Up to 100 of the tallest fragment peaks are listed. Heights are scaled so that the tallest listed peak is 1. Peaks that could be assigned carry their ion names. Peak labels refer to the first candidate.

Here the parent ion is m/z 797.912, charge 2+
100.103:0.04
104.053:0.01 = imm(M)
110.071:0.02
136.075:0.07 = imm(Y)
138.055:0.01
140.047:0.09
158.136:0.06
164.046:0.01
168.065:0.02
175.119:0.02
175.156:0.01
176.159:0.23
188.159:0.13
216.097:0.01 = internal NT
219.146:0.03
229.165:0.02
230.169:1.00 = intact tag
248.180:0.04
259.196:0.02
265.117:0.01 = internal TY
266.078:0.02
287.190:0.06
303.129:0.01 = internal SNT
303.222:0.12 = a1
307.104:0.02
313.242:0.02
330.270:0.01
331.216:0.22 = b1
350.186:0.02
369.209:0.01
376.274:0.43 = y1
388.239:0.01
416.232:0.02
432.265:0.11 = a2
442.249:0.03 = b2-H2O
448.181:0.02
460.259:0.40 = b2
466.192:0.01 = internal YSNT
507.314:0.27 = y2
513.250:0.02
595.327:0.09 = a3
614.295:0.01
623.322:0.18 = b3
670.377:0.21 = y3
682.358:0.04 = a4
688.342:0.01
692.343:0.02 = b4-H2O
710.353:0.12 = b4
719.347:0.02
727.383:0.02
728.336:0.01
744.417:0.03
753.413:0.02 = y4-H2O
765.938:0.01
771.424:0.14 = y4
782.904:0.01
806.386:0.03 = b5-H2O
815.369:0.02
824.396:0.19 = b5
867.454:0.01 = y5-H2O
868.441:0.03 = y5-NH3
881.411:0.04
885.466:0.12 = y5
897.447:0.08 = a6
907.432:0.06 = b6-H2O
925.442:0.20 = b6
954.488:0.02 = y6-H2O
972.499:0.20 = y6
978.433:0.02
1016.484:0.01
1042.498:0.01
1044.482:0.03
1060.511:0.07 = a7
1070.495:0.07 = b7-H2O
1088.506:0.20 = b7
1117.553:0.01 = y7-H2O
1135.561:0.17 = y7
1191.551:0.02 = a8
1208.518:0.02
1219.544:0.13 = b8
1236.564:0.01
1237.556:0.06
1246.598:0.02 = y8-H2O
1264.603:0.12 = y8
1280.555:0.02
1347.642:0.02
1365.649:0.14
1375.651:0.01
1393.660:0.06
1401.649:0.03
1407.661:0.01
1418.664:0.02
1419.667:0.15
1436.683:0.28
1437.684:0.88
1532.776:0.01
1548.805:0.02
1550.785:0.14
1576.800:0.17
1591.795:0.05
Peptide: [TMT6plex]-TEYSNTYMK[TMT6plex] (99%)
Formula: C65[13C]8H113N13[15N]2O22S
Monoisotopic mass: 1593.8114 Da
Backbone bonds with an ion: 8 of 8
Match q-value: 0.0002
Species: Nematostella vectensis
Residues the ladder does not order: none

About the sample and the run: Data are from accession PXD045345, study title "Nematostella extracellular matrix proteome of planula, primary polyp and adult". Organism(s): Nematostella vectensis. Experimental condition: material: decellularized mesoglea (extracellular matrix). Enzyme used for proteolysis: trypsin. Analysis was carried out on Q Exactive.